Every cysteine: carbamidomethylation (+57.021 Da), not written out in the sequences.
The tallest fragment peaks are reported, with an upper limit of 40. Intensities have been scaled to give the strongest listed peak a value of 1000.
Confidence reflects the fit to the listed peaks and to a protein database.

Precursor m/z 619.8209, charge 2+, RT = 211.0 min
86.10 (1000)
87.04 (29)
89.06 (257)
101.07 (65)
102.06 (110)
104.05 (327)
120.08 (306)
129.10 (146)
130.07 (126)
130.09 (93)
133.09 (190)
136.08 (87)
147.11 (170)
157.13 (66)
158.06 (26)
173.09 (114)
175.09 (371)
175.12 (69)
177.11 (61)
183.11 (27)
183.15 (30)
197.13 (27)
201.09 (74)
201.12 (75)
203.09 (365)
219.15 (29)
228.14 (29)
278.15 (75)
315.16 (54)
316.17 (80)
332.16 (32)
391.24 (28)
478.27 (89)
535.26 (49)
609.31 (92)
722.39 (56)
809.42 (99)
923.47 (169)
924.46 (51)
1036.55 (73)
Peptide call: MALNSLMSLMK - 0.99
PTMs: none; Error: +3.2 ppm; Explained intensity: 66%; Bonds covered: 9 of 10; Source protein: Serine/threonine-protein kinase ATR (ATR, Q13535); Protein's organism: Homo sapiens; Order not shown by the fragments: M1-A2
Peak labels:
  86.10 imm(L/I)
  104.05 imm(M)
  129.10 y(1)-H2O
  130.09 y(1)-NH3
  147.11 y(1)
  175.09 a(2)
  183.11 internal-SL-H2O
  201.12 internal-SL
  203.09 b(2)
  228.14 internal-LN
  278.15 y(2)
  315.16 internal-LNS
  316.17 b(3)
  332.16 internal-SLM
  391.24 y(3)
  478.27 y(4)
  609.31 y(5)
  722.39 y(6)
  809.42 y(7)
  923.47 y(8)
  1036.55 y(9)

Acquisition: The sample material stems from Homo sapiens. Conditions of this sample: material: cell line; strain: HEYA8. Digestion enzyme: trypsin. The fragments were produced by HCD.